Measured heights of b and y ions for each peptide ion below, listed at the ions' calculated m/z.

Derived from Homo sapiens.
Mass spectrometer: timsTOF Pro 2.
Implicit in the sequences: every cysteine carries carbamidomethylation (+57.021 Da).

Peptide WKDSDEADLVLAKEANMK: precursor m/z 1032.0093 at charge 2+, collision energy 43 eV
m/z 592.276 (I=100) = y5
m/z 720.371 (I=70) = y6
m/z 761.310 (I=90) = b6
m/z 791.408 (I=67) = y7
m/z 1159.527 (I=14) = b10

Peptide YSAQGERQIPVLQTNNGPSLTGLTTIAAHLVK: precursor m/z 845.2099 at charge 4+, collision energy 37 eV
m/z 251.103 (I=31) = b2
m/z 426.769 (I=39) = y8++
m/z 450.198 (I=23) = b4
m/z 460.715 (I=65) = b8++
m/z 477.293 (I=44) = y9++
m/z 496.324 (I=28) = y4
m/z 517.257 (I=37) = b9++
m/z 565.783 (I=98) = b10++
m/z 567.361 (I=27) = y5
m/z 612.869 (I=28) = y12++
m/z 615.317 (I=30) = b11++
m/z 638.398 (I=32) = y6
m/z 669.411 (I=30) = y13++
m/z 671.859 (I=33) = b12++
m/z 712.927 (I=29) = y14++
m/z 735.889 (I=32) = b13++
m/z 751.482 (I=20) = y7
m/z 761.454 (I=29) = y15++
m/z 786.412 (I=28) = b14++
m/z 789.964 (I=34) = y16++
m/z 792.363 (I=31) = b7
m/z 843.434 (I=35) = b15++
m/z 846.986 (I=46) = y17++
m/z 852.530 (I=14) = y8
m/z 900.455 (I=38) = b16++
m/z 904.007 (I=66) = y18++
m/z 920.422 (I=18) = b8
m/z 928.966 (I=33) = b17++
m/z 953.578 (I=28) = y9
m/z 954.531 (I=100) = y19++
m/z 1018.560 (I=29) = y20++
m/z 1033.506 (I=62) = b9
m/z 1066.662 (I=20) = y10
m/z 1075.102 (I=26) = y21++
m/z 1123.683 (I=22) = y11
m/z 1156.585 (I=42) = b22++
m/z 1173.163 (I=23) = y23++
m/z 1224.731 (I=15) = y12
m/z 1229.627 (I=26) = b11
m/z 1337.815 (I=13) = y13
m/z 1342.711 (I=27) = b12
m/z 1470.770 (I=21) = b13

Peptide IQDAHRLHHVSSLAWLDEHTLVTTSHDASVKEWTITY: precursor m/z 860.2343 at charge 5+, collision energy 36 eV
m/z 242.150 (I=66) = b2
m/z 283.129 (I=59) = y2
m/z 357.177 (I=51) = b3
m/z 396.213 (I=39) = y3
m/z 497.261 (I=59) = y4
m/z 554.792 (I=100) = b9++
m/z 604.326 (I=50) = b10++
m/z 647.842 (I=70) = b11++
m/z 721.374 (I=34) = b6
m/z 725.354 (I=38) = y12++
m/z 783.418 (I=59) = b14++
m/z 834.458 (I=41) = b7
m/z 919.452 (I=33) = y16++
m/z 940.477 (I=21) = y7
m/z 971.517 (I=33) = b8
m/z 975.994 (I=43) = y17++
m/z 990.514 (I=7) = b17++
m/z 1026.518 (I=28) = y18++
m/z 1039.546 (I=73) = y8
m/z 1055.035 (I=31) = b18++
m/z 1108.576 (I=38) = b9
m/z 1126.578 (I=38) = y9
m/z 1330.688 (I=40) = b23++
m/z 1366.664 (I=33) = y23++
m/z 1502.240 (I=47) = y26++